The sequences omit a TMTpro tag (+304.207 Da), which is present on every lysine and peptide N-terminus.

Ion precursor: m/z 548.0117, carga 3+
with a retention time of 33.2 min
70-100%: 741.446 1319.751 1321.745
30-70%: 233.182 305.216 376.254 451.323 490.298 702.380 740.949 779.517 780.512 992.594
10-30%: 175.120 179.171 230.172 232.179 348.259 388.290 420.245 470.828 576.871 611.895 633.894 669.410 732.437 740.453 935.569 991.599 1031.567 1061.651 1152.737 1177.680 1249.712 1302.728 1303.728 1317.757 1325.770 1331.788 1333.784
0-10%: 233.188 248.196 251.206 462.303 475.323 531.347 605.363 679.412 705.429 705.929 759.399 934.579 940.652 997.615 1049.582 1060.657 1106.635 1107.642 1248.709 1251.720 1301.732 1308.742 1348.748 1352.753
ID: ANPDGKK
P(correct): 0.98
Mods: only the fixed ones
Formula: C54[13C]21H127N13[15N]6O20
Theoretical neutral mass: 1641.0031 Da
Share of listed intensity explained: 23%
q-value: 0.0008
Source protein: RNA-binding protein Raly (Raly, Q64012)
Location: 217-223
Residues whose order the peaks leave open: P3-D4
Fragment matches: 451.323 -> y1 +K | 940.652 -> y3 +GK | 470.828 -> y3^2 | 1152.737 -> y5 +PD | 576.871 -> y5^2 | 633.894 -> y6^2 +N | 376.254 -> b1 +A | 490.298 -> b2 +N | 702.380 -> b4 +PD | 759.399 -> b5 +G | 348.259 -> a1 | 462.303 -> a2 | 305.216 -> cleaved tag

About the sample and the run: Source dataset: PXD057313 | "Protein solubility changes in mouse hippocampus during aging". The sample was obtained from Mus musculus. Experimental condition: run type: fraction series; material: hippocampus; fraction: 6. Enzyme: trypsin. Acquisition details: instrument Orbitrap Exploris 480, fragmentation HCD.